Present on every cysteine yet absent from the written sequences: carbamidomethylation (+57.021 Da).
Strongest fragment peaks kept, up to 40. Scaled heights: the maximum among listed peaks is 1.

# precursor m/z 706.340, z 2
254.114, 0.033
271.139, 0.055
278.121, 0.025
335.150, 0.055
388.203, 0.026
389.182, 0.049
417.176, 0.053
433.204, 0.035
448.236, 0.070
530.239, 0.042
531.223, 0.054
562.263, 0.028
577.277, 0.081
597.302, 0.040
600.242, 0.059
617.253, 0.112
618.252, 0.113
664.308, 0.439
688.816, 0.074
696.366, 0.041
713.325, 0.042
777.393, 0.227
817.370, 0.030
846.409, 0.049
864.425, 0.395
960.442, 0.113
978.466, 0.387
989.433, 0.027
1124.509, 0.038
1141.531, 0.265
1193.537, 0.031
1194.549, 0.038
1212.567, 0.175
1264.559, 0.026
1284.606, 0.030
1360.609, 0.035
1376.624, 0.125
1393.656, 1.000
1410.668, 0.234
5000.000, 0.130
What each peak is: 597.302 = y4, 696.366 = y5 +V, 1193.537 = y10-H2O, 1194.549 = y10-NH3
Sequence: LSGENNTVTWYK (prob. 60%); alternatively something unlisted (prob. 40%)
Observed mass: 1410.665 Da

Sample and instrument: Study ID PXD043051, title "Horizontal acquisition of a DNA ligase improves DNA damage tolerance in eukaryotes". The origin of the sample is Adineta vaga. Conditions of this sample: material: whole animal soluble protein extract. The peptides come from proteins digested with trypsin. The mass spectrometer used for acquisition was timsTOF Pro.